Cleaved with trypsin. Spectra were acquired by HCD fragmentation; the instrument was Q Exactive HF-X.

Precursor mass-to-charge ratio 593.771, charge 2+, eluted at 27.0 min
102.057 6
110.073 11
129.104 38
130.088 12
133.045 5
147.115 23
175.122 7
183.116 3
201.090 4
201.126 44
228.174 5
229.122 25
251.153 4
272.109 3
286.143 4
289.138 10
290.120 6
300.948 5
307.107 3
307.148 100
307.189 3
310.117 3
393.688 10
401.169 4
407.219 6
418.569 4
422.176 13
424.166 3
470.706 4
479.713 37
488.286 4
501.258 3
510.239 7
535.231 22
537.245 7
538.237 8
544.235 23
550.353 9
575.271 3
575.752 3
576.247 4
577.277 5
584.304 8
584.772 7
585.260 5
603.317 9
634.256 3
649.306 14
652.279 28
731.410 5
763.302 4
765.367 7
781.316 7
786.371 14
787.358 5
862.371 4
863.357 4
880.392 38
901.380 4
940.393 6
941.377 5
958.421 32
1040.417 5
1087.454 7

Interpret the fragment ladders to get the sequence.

Precursor (2+) at m/z 593.771: neutral mass 1185.527 Da.

y series, C-terminal residue first, counted from water plus a proton (19.018):
y1 147.115: +128.097 = K
y2 307.148: +160.033 = C(+57.02)
y3 422.176: +115.028 = D
y5 649.306: +227.130 = perhaps A + R, or L/I + N, or Q + V (order unknown)
y6 786.371: +137.065 = H
y8 958.421: +172.050 = perhaps D + G (order unknown)
y9 1087.454: +129.033 = E
Last y ion to whole peptide (MH+): 99.08 = V

Stepping through the b ions from the N-terminus, beginning from a proton (1.007):
b2 229.122: +228.115 = perhaps D + L/I, or E + V (order unknown)
b3 286.143: +57.021 = G
b4 401.169: +115.026 = D
b5 538.237: +137.068 = H
b6 652.279: +114.042 = N
b7 765.367: +113.088 = L/I
b8 880.392: +115.025 = D
b9 1040.417: +160.025 = C(+57.02)
Last b ion to MH+ minus water: 128.11 = K

Spectrum assigned to VEGDHNIDC(cam)K (calc. 1185.508 Da). These steps cannot tell L from I.

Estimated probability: 99%
Peaks accounted for: 147.115 y1 | 307.148 y2 | 422.176 y3 | 649.306 y5 | 786.371 y6 | 393.688 y6^2+ | 958.421 y8 | 479.713 y8^2+ | 1087.454 y9 | 544.235 y9^2+ | 229.122 b2 | 286.143 b3 | 401.169 b4 | 538.237 b5 | 652.279 b6 | 765.367 b7 | 880.392 b8 | 1040.417 b9 | 129.104 y1-18 | 130.088 y1-17 | 289.138 y2-18 | 290.120 y2-17 | 470.706 y8-18^2+ | 535.231 y9-18^2+ | 863.357 b8-17 | 201.126 a2 | 510.239 a5 | 585.260 precursor-17^2+ | 310.117 int. GDH | 424.166 int. GDHN | 102.057 immonium E | 110.073 immonium H | 133.045 immonium C(cam)